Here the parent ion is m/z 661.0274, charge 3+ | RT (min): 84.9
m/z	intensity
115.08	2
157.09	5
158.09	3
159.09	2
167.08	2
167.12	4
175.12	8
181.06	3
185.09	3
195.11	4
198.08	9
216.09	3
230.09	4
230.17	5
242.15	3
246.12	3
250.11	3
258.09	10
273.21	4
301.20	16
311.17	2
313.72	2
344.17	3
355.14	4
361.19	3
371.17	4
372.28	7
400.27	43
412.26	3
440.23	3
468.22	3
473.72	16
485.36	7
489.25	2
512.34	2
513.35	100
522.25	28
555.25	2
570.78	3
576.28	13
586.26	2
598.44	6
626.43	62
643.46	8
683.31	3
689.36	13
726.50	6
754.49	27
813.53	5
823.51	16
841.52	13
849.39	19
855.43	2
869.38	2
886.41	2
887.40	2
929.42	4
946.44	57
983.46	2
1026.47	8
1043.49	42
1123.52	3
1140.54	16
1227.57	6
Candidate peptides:
  [TMT6plex]-AVLLQSPPPC[Carbamidomethyl]ISQWR, probability 0.99
Precursor mass error: -10.8 ppm
Protein match: UMP-CMP kinase 2, mitochondrial (Cmpk2, Q3U5Q7)
Protein's organism: Mus musculus
Residues the ladder does not order: none
Explained peaks:
175.12 y1
361.19 y2
489.25 y3
576.28 y4
689.36 y5
849.39 y6
946.44 y7
473.72 y7 2+
1043.49 y8
522.25 y8 2+
1140.54 y9
570.78 y9 2+
1227.57 y10
301.20 b1
400.27 b2
513.35 b3
626.43 b4
754.49 b5
841.52 b6
158.09 y1-NH3
344.17 y2-NH3
929.42 y7-NH3
1026.47 y8-NH3
1123.52 y9-NH3
823.51 b6-H2O
273.21 a1
372.28 a2
485.36 a3
598.44 a4
726.50 a5
813.53 a6
157.09 internal SP-CO
167.08 internal SP-H2O
167.12 internal PP-CO
185.09 internal SP
195.11 internal PP
198.08 internal QS-H2O
216.09 internal QS
230.09 internal PC[Carbamidomethyl]-CO
242.15 internal LQ
258.09 internal PC[Carbamidomethyl]
355.14 internal PPC[Carbamidomethyl]
371.17 internal PC[Carbamidomethyl]I
468.22 internal PPC[Carbamidomethyl]I
555.25 internal PPC[Carbamidomethyl]IS
586.26 internal PC[Carbamidomethyl]ISQ
683.31 internal PPC[Carbamidomethyl]ISQ
159.09 immonium W
230.17 tag ion

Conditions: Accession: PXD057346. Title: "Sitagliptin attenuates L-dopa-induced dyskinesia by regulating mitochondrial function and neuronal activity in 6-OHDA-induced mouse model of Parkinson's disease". The sample was prepared from Mus musculus. Sample details: run type: fraction series; material: striatum; mixed conditions: vehicle + L-dopa and sitagliptin + L-dopa; fraction: fraction 01. Proteolysis: trypsin. Run on Orbitrap Exploris 240, fragmented with HCD.